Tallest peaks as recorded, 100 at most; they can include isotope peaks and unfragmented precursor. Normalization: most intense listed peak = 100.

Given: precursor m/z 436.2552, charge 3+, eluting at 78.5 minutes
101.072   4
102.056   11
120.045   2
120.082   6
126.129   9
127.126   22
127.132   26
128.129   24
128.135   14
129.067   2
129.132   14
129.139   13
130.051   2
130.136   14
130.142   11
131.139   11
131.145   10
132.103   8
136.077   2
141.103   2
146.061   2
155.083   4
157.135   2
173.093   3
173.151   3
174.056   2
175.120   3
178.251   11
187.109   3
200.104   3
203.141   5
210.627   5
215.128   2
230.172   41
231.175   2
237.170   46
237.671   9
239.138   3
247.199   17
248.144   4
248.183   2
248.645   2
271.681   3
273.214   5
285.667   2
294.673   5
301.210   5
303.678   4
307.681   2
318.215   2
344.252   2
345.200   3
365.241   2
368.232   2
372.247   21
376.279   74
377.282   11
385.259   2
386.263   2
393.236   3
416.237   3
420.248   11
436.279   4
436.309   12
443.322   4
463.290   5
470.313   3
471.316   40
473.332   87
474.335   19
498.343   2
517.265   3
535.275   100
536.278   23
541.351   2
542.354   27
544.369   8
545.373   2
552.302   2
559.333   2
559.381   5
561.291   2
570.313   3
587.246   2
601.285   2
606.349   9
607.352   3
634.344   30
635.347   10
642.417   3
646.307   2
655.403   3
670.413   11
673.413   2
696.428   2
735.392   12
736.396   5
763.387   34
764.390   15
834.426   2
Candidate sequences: {"(tmt)-W(kyn)DVEAPK(tmt)": "strong, 90%"}
Elemental formula: C54[13C]8H97N11[15N]2O17
Calculated mass: 1305.7334 Da
Explained intensity: 71%
Bonds covered: 6 of 6
Residues whose order the peaks leave open: none
Labelled peaks:
* 102.056 = immonium E
* 126.129 = reporter
* 127.126 = reporter
* 127.132 = reporter
* 128.129 = reporter
* 128.135 = reporter
* 129.132 = reporter
* 129.139 = reporter
* 130.136 = reporter
* 130.142 = reporter
* 131.139 = reporter
* 131.145 = reporter
* 230.172 = whole tag
* 231.175 = whole tag isotope
* 237.170 = y2++
* 237.671 = y2++ isotope
* 376.279 = y1
* 377.282 = y1 isotope
* 420.248 = b1
* 473.332 = y2
* 474.335 = y2 isotope
* 517.265 = b2-H2O
* 535.275 = b2
* 536.278 = b2 isotope
* 544.369 = y3
* 545.373 = y3 isotope
* 606.349 = a3
* 607.352 = a3 isotope
* 634.344 = b3
* 635.347 = b3 isotope
* 655.403 = y4-H2O
* 673.413 = y4
* 735.392 = a4
* 736.396 = a4 isotope
* 763.387 = b4
* 764.390 = b4 isotope
* 834.426 = b5

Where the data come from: Sample origin: Desulfitobacterium hafniense DCB-2. Digestion was done with trypsin. Instrument: Orbitrap Fusion Lumos (fragmentation by HCD).